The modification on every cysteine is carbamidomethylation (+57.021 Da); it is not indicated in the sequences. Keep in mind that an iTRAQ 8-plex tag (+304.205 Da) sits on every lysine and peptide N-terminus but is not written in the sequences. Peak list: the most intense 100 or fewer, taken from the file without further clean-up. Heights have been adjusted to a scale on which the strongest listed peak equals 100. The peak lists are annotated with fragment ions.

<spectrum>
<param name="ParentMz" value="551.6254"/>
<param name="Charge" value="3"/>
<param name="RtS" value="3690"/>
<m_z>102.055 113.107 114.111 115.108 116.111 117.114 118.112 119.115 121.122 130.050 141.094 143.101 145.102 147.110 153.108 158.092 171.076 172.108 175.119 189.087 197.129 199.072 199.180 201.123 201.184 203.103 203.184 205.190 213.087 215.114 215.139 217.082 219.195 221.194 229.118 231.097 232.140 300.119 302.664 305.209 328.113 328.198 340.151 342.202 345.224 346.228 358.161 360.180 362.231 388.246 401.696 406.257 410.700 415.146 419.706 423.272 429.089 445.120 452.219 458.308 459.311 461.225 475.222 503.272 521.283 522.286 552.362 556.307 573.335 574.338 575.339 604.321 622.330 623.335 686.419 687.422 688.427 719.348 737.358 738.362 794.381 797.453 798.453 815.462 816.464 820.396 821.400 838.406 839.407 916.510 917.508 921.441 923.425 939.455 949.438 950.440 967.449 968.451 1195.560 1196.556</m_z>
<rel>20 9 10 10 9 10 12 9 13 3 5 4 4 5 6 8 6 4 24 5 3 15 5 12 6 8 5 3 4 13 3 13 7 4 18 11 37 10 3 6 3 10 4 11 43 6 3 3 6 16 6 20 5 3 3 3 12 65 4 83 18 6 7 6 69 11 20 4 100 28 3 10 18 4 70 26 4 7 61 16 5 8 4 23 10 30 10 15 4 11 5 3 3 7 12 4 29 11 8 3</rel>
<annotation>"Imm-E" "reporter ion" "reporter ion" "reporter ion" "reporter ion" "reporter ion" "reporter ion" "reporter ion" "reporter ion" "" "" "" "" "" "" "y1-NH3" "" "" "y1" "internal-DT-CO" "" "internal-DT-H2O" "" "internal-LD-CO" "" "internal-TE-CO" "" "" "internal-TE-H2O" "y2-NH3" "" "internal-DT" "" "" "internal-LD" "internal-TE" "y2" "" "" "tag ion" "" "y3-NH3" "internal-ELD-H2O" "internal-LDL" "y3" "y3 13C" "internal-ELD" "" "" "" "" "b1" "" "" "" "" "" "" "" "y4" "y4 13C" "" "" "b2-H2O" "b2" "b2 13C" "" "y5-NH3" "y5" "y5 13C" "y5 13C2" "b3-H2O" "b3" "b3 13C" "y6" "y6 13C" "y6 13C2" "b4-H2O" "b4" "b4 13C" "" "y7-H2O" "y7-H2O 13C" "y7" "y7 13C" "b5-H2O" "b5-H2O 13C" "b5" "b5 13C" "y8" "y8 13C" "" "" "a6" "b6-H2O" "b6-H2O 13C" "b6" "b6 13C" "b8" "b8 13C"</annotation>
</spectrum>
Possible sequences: {"TDTDTELDLIGR": 0.99}
PTMs: only the fixed ones | Elemental formula: C62[13C]7H117N18[15N]O27 | Mass error: -1.7 ppm | Intensity explained: 81% | Protein match: C-1-tetrahydrofolate synthase, cytoplasmic (Mthfd1, P27653) | Measured neutral mass: 1651.854 Da

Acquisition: Sample: Rattus rattus. The sample: material: INS-1E insulinoma cells; strain: INS-1E. Proteins were digested with trypsin. Mass spectrometer: LTQ Orbitrap Velos. Fragmentation method: HCD.